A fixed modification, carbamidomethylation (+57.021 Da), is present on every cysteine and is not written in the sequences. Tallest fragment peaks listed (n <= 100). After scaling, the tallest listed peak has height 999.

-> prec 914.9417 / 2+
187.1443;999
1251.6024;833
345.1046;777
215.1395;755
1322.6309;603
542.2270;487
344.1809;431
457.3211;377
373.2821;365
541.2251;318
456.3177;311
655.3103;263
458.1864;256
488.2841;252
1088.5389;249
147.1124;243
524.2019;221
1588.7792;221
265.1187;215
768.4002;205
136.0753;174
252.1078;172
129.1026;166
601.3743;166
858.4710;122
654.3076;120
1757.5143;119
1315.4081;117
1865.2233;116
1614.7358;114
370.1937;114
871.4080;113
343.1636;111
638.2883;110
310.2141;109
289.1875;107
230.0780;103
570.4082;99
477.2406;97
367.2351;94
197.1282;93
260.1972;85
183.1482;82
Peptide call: TLEYAYDDWAIAQAAK
Probability correct: 99%
Not ruled out: -
PTMs: none
Calculated mass: 1827.8679 Da
Mass error: +0.5 ppm
Identified fragments: 147.1124: y1, 289.1875: y3, 488.2841: y5, 601.3743: y6, 858.4710: y8, 1088.5389: y10, 1251.6024: y11, 1322.6309: y12, 1614.7358: y14, 215.1395: b2, 344.1809: b3, 129.1026: y1-H2O, 197.1282: b2-H2O, 187.1443: a2, 136.0753: imm(Y)

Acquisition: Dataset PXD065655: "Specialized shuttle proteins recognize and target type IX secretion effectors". Sample organism: Flavobacterium johnsoniae. The sample: strain: CJ1827 (streptomycin-resistant derivative of ATCC 17061); material: cell lysate; medium: Casitone Yeast Extract (CYE); extract: anti-GFP co-immunoprecipitation after DSSO cross-linking. The digestion used trypsin. Instrument | Q Exactive Plus. Charge deconvolution was applied to those fragments whose charge was readable.